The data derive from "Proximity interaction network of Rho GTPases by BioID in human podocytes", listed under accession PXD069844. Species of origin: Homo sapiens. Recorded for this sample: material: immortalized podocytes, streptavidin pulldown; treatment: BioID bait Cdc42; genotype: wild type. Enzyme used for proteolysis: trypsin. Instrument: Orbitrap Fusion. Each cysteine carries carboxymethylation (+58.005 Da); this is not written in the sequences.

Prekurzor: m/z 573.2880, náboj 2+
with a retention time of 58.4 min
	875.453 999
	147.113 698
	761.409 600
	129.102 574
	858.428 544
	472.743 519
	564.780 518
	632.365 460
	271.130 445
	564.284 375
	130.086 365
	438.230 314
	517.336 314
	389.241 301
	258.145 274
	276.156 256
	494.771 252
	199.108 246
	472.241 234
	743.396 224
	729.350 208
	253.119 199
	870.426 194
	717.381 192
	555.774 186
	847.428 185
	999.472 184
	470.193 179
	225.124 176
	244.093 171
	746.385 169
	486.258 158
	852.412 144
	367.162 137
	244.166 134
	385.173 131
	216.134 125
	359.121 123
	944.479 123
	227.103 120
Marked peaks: 129.102 y1-H2O, 130.086 y1-NH3, 147.113 y1, 244.093 internal-NE, 253.119 b2-H2O, 258.145 y2-H2O, 271.130 b2, 276.156 y2, 359.121 internal-NED, 367.162 b3-H2O, 385.173 b3, 389.241 y3, 438.230 y7(2+), 486.258 y8-NH3(2+), 494.771 y8(2+), 517.336 y4, 564.284 precursor-H2O(2+), 564.780 precursor-NH3(2+), 632.365 y5, 743.396 y6-H2O, 761.409 y6, 852.412 b7-H2O, 858.428 y7-NH3, 870.426 b7, 875.453 y7, 999.472 b8
Candidates, best first:
  (fo)-ELNEDKLEK | 0.85
Modified residues: formylation on the N-terminus
Molecular formula: C48H80N12O20
Monoisotopic mass: 1144.5612 Da
Precursor error: +0.2 ppm
Intensity explained: 76%
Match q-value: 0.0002
From protein: Nucleolar protein 56 (NOP56, O00567)
Precursor neutral mass: 1144.561 Da
Residues the ladder does not order: none